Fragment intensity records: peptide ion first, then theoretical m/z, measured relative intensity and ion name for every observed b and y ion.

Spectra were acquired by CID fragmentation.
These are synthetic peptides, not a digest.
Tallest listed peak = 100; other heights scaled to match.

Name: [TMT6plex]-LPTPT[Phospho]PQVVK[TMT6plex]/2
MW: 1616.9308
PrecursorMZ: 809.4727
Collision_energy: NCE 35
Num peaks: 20
343.254 31 b1
376.276 14 y1
400.266 1 y5^2+
475.344 10 y2
490.773 5 y6^2+
539.299 12 y7^2+
541.355 29 b3
574.413 4 y3
589.823 11 y8^2+
638.407 9 b4
702.471 3 y4
799.524 100 y5
819.422 2 b5
980.538 6 y6
1044.533 2 b7
1077.591 16 y7
1143.601 4 b8
1178.638 10 y8
1242.670 6 b9
1275.691 17 y9

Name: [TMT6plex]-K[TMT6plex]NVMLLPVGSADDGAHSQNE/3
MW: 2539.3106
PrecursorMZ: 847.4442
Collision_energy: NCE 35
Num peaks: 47
294.218 2 b1^2+
351.239 4 b2^2+
400.773 14 b3^2+
466.294 33 b4^2+
477.194 1 y4
486.686 1 y9^2+
522.205 8 y10^2+
522.836 64 b5^2+
565.721 7 y11^2+
579.378 100 b6^2+
587.428 12 b1
594.232 1 y12^2+
614.253 7 y5
627.904 7 b7^2+
643.766 2 y13^2+
677.438 10 b8^2+
685.290 7 y6
692.292 14 y14^2+
701.471 5 b2
705.949 12 b9^2+
742.311 16 y7
748.834 5 y15^2+
749.465 11 b10^2+
784.984 5 b11^2+
800.539 4 b3
805.376 4 y16^2+
857.338 5 y8
870.896 2 y17^2+
900.010 19 b13^2+
920.431 4 y18^2+
928.521 8 b14^2+
931.580 5 b4
964.040 17 b15^2+
972.365 5 y9
977.452 2 y19^2+
1032.569 8 b16^2+
1043.402 5 y10
1044.664 12 b5
1076.085 4 b17^2+
1130.434 4 y11
1140.115 1 b18^2+
1157.748 30 b6
1187.456 10 y12
1286.524 2 y13
1383.577 27 y14
1496.661 2 y15
1497.923 1 b10

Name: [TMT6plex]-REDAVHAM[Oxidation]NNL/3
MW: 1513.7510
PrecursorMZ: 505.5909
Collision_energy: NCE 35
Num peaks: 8
315.674 50 b3^2+
386.271 8 b1
400.727 17 b5^2+
469.256 67 b6^2+
578.260 42 y5
635.314 33 b9^2+
692.335 100 b10^2+
701.378 8 b4